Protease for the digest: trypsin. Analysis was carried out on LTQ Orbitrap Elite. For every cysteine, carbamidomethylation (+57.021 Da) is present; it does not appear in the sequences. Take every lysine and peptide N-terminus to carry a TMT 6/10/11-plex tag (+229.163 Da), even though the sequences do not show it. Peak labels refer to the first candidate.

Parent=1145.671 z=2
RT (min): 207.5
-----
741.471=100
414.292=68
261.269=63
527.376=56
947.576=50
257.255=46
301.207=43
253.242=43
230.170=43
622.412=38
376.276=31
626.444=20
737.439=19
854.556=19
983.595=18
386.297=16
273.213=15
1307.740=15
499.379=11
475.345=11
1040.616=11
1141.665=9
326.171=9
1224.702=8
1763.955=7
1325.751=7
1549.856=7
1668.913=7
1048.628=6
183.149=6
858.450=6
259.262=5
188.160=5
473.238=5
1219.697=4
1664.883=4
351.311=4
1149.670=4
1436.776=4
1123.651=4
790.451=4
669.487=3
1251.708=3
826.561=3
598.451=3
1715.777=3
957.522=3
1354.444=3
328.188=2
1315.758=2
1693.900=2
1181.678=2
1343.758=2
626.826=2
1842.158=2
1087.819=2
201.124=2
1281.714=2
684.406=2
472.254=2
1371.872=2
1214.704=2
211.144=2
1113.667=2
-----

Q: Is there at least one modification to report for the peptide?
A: No modification to report.

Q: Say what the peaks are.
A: y(1) 376.276; y(2) 475.345; y(3) 622.412; y(4) 737.439; y(6) 947.576; y(7) 1048.628; y(8) 1149.670; y(10) 1307.740; y(11) 1436.776; y(12) 1549.856; y(13) 1664.883; y(14) 1763.955; b(1) 301.207; b(2) 414.292; b(3) 527.376; b(4) 626.444; b(5) 741.471; b(6) 854.556; b(7) 983.595; b(8) 1040.616; b(9) 1141.665; b(11) 1343.758; b(14) 1668.913; b(9)-18 1123.651; b(10)-18 1224.702; b(11)-18 1325.751; a(1) 273.213; a(2) 386.297; a(3) 499.379; a(4) 598.451; a(6) 826.561; a(9) 1113.667; a(11) 1315.758; internal-PI-28 183.149; internal-PI 211.144; internal-PID 326.171; internal-IVD 328.188; internal-PIDF 473.238; tag ion 230.170

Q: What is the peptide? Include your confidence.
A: ALIVDIEGTTTPIDFVK (99%)

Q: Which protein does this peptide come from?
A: Enolase-phosphatase E1 (MGAL_10B007810, A0A8B6D901), residues 20 to 36.

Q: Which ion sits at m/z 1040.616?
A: m/z 1040.616 corresponds to b(8), i.e. the first 8 residues (ALIVDIEG), charge 1+.

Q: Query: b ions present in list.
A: b1, b2, b3, b4, b5, b6, b7, b8, b9, b11 and b14.